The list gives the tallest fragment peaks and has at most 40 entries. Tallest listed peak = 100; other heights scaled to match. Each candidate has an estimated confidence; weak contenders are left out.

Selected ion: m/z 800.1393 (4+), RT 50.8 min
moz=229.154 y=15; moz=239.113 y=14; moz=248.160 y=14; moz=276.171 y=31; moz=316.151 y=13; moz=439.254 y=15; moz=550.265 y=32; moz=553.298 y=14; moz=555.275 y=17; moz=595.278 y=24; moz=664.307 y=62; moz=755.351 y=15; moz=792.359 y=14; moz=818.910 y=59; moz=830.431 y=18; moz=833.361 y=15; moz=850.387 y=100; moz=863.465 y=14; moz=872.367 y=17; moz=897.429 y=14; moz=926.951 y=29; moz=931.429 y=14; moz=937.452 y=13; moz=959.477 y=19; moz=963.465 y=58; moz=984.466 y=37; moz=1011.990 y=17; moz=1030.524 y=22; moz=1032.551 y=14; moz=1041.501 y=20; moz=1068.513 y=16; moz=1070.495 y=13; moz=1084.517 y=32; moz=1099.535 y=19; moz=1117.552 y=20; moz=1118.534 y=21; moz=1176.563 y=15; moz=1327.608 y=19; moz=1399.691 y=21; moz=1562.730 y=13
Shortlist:
1) FKPLAGTDEASLDSEPLVENVLWNGNMTK with a sodium ion in place of a proton (+21.982 Da) (unlocalised) (confidence 0.90)
Interpreted peaks: 850.387: y7, 664.307: y6, 818.910: y14++, 963.465: y8, 984.466: y17++, 1084.517: y19++, 550.265: y5, 276.171: b2, 926.951: y16++, 1030.524: b10, 1117.552: b11, 1099.535: b11-H2O, 1327.608: y11, 959.477: b9, 830.431: b8, 555.275: int. PLAGTD, 1068.513: b20++, 833.361: y7-NH3, 439.254: int. EPLV, 1176.563: y10, 248.160: y2, 316.151: int. SLD

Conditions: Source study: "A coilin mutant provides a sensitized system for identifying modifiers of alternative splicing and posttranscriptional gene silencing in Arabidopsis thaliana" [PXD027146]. The material is from Arabidopsis thaliana. The protease here was trypsin. The peptide ions were fragmented by HCD; the mass spectrometer was Q Exactive.